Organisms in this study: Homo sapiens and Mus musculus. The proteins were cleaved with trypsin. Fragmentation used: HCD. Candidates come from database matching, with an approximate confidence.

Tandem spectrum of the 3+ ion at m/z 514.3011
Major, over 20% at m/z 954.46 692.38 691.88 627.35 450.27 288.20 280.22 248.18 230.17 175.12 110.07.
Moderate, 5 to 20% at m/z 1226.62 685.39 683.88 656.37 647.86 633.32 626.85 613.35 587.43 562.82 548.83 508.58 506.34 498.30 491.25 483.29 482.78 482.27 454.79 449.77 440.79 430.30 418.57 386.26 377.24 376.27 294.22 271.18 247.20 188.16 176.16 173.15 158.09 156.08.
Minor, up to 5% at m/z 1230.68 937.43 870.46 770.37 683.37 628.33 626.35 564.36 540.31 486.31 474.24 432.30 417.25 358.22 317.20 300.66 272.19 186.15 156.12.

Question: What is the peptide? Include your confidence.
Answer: [+229.1629]-K[+229.1629]PSHSEEIR
P(correct): 99%
Next best: none close

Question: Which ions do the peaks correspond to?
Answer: H immonium (110.07); y1-NH3+ (158.09); y1+ (175.12); tag ion (230.17); y2-NH3+ (271.18); y2+ (288.20); b1++ (294.22); b3++ (386.26); y3+ (417.25); b4++ (454.79); b5++ (498.30); b6++ (562.82); b1+ (587.43); b7++ (627.35); y5+ (633.32); y6+ (770.37); y8-NH3+ (937.43); y8+ (954.46)

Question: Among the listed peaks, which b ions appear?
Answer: b1, b3, b4, b5, b6 and b7.